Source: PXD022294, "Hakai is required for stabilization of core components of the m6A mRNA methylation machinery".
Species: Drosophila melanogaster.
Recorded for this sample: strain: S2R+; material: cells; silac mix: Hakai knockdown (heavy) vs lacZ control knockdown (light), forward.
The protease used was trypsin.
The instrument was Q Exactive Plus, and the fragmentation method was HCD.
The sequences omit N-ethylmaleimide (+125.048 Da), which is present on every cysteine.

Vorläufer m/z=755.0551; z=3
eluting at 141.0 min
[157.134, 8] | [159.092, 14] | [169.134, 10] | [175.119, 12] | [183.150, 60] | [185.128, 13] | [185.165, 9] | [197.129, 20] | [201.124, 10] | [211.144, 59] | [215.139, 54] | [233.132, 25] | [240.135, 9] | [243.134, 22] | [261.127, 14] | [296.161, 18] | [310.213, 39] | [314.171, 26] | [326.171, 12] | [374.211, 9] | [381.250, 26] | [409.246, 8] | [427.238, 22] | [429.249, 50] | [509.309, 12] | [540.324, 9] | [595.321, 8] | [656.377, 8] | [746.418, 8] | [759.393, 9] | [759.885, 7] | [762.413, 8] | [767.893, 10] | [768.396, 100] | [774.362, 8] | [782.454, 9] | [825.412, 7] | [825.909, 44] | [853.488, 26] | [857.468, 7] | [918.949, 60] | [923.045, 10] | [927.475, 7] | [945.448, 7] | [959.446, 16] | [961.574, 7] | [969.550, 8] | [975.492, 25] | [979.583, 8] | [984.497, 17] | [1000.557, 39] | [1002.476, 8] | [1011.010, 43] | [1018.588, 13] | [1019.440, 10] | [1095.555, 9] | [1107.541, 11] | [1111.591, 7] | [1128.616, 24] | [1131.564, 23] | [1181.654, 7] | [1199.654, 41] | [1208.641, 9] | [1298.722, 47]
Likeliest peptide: EIALWDPTEIK[+8.0142]NATEDPFR[+10.0083]
Confidence in the match: 0.99
Formula: C89[13C]12H153N19[15N]6O33; Monoisotopic mass: 2262.1287 Da; Share of listed intensity explained: 43%; Cleavages seen: 12 of 18; Stretches of unproven order: E1-I2, T8-E9, N12-A13, T14-D16, P17-F18
Labelled peaks: 185.128 [y(1)] | 429.249 [y(3)] | 774.362 [y(6)] | 959.446 [y(8)] | 1095.555 [y(9)] | 1208.641 [y(10)] | 768.396 [y(13)^2] | 825.909 [y(14)^2] | 918.949 [y(15)^2] | 975.492 [y(16)^2] | 1011.010 [y(17)^2] | 243.134 [b(2)] | 314.171 [b(3)] | 825.412 [b(7)] | 759.393 [y(13)-H2O^2] | 759.885 [y(13)-NH3^2] | 296.161 [b(3)-H2O] | 409.246 [b(4)-H2O] | 595.321 [b(5)-H2O] | 215.139 [a(2)] | 159.092 [immonium W]